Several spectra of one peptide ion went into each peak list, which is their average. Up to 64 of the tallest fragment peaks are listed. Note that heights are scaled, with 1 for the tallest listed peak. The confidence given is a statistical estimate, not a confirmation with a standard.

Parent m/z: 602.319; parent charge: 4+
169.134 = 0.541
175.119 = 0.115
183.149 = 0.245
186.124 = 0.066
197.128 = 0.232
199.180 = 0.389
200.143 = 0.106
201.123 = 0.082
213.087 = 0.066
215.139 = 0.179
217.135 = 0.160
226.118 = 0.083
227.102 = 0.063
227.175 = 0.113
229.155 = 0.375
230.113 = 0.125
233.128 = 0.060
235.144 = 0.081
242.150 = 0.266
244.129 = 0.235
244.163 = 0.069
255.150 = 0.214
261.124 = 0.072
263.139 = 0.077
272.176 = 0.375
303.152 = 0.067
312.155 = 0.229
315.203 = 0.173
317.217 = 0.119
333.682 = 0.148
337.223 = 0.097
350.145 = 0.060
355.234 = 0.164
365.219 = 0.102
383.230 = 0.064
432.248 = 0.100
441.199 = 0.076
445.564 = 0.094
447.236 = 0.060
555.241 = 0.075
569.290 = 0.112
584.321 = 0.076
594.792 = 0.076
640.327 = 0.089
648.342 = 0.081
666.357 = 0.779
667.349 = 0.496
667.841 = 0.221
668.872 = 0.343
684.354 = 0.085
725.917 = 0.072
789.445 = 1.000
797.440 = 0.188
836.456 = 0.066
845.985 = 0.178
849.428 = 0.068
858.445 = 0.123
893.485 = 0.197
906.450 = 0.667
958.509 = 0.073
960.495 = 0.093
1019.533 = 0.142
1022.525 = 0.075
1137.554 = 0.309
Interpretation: LQILAEEYLPVDEGGIPHDGLK (confidence 99%)
Modified residues: none; Elemental formula: C109H172N26O35; Calculated monoisotopic mass: 2405.2478 Da; Matched intensity: 31%
Explained peaks:
169.134 = 0.541 ?
175.119 = 0.115 ?
183.149 = 0.245 ?
186.124 = 0.066 ?
197.128 = 0.232 ?
199.180 = 0.389 ?
200.143 = 0.106 ?
201.123 = 0.082 ?
213.087 = 0.066 ?
215.139 = 0.179 ?
217.135 = 0.160 ?
226.118 = 0.083 ?
227.102 = 0.063 ?
227.175 = 0.113 ?
229.155 = 0.375 ?
230.113 = 0.125 ?
233.128 = 0.060 ?
235.144 = 0.081 ?
242.150 = 0.266 b2
244.129 = 0.235 ?
244.163 = 0.069 ?
255.150 = 0.214 ?
261.124 = 0.072 ?
263.139 = 0.077 ?
272.176 = 0.375 ?
303.152 = 0.067 ?
312.155 = 0.229 int PVD
315.203 = 0.173 ?
317.217 = 0.119 y3
333.682 = 0.148 y6^2
337.223 = 0.097 b3-H2O
350.145 = 0.060 int PHD
355.234 = 0.164 b3
365.219 = 0.102 ?
383.230 = 0.064 ?
432.248 = 0.100 y4
441.199 = 0.076 int PVDE
445.564 = 0.094 ?
447.236 = 0.060 ?
555.241 = 0.075 int PVDEGG
569.290 = 0.112 ?
584.321 = 0.076 ?
594.792 = 0.076 ?
640.327 = 0.089 ?
648.342 = 0.081 y6-H2O
666.357 = 0.779 y6
667.349 = 0.496 y6 M+1
667.841 = 0.221 ?
668.872 = 0.343 ?
684.354 = 0.085 ?
725.917 = 0.072 ?
789.445 = 1.000 ?
797.440 = 0.188 b7
836.456 = 0.066 y8
845.985 = 0.178 ?
849.428 = 0.068 ?
858.445 = 0.123 ?
893.485 = 0.197 y9
906.450 = 0.667 ?
958.509 = 0.073 ?
960.495 = 0.093 b8
1019.533 = 0.142 ?
1022.525 = 0.075 y10
1137.554 = 0.309 y11

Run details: The sample was prepared from Escherichia coli. Which fragmentation method? HCD.